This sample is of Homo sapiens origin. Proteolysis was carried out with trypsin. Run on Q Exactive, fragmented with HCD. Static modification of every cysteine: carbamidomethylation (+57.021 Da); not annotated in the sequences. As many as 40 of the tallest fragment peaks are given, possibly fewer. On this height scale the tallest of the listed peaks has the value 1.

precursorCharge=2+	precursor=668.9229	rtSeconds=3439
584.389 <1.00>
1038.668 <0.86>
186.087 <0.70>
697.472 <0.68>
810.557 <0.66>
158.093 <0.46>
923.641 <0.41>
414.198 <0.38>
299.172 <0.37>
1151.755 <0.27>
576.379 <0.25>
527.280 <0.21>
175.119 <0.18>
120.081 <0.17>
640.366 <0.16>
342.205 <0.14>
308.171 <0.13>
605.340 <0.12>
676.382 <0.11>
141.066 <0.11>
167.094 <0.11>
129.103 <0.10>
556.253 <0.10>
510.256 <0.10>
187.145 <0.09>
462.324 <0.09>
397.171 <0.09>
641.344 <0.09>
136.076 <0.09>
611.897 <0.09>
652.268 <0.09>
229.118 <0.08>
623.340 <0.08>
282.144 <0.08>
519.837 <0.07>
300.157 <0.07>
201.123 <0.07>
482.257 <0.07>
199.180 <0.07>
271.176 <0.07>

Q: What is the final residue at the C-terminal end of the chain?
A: Arginine, R.

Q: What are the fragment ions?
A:
y1: 175.119
y5: 584.389
y6: 697.472
y7: 810.557
y8: 923.641
y8^2+: 462.324
y9: 1038.668
y9^2+: 519.837
y10: 1151.755
y10^2+: 576.379
y11^2+: 611.897
b2: 186.087
b3: 299.172
b4: 414.198
b5: 527.280
b6: 640.366
b3-17: 282.144
b4-17: 397.171
b5-17: 510.256
b6-17: 623.340
a2: 158.093
a3: 271.176
int(LD-28): 201.123
int(LD): 229.118
int(ALD): 300.157
int(LDL): 342.205

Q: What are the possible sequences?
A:
#1 NALDLLLPKLAR	0.99

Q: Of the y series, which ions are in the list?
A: y1, y5, y6, y7, y8, y9, y10 and y11.

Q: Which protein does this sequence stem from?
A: Adenylosuccinate lyase (ADSL, P30566), residues 126 to 137.